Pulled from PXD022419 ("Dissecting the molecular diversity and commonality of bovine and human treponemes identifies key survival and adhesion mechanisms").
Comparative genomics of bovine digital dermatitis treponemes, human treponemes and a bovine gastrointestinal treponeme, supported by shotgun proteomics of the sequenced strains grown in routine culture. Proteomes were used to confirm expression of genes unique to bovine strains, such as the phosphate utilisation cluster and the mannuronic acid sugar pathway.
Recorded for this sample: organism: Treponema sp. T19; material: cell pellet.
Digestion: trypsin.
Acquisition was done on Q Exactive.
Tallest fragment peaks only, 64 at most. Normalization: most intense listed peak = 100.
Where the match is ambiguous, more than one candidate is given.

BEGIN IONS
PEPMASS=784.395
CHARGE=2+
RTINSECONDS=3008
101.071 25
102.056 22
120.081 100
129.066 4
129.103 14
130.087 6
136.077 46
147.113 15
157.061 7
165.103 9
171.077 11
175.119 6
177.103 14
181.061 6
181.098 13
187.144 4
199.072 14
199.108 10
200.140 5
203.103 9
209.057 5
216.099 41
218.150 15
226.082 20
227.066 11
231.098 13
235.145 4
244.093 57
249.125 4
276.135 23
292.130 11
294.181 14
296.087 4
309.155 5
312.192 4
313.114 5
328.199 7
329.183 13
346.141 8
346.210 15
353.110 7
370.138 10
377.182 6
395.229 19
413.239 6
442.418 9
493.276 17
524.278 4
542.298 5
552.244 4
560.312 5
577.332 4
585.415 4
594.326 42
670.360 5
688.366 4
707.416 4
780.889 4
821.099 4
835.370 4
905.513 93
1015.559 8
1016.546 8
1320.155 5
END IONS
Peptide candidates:
* NESGFQPTITFQAK [confident]
Molecular formula: C70H106N18O23 | Intensity explained: 73% | Bonds covered: 8 of 13 | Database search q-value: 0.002 | Source protein: Uncharacterized protein (HMPREF9195_00888, A0AA87NR89) | Protein positions: 774-787 | Neutral mass: 1566.775 Da | Order not fixed by the main ion series: N1-E2, S3-Q6, P7-T8
Explained peaks: {"120.081": "immonium F", "905.513": "y8", "244.093": "b2", "594.326": "y5", "216.099": "a2", "101.071": "immonium Q", "276.135": "int FQ", "102.056": "immonium E", "226.082": "b2-H2O", "493.276": "y4", "218.150": "y2", "346.210": "y3", "147.113": "y1", "129.103": "y1-H2O", "294.181": "int PTI-H2O", "329.183": "y3-NH3", "181.098": "int PT-H2O", "227.066": "b2-NH3", "292.130": "int SGF", "370.138": "b4-H2O", "199.108": "int PT", "1016.546": "y9-NH3", "1015.559": "y9-H2O", "328.199": "y3-H2O", "377.182": "int TFQ", "130.087": "y1-NH3", "413.239": "int PTIT", "560.312": "int PTITF", "313.114": "b3-H2O", "200.140": "y2-H2O", "249.125": "int TF", "688.366": "int PTITFQ", "707.416": "y6", "312.192": "int PTI"}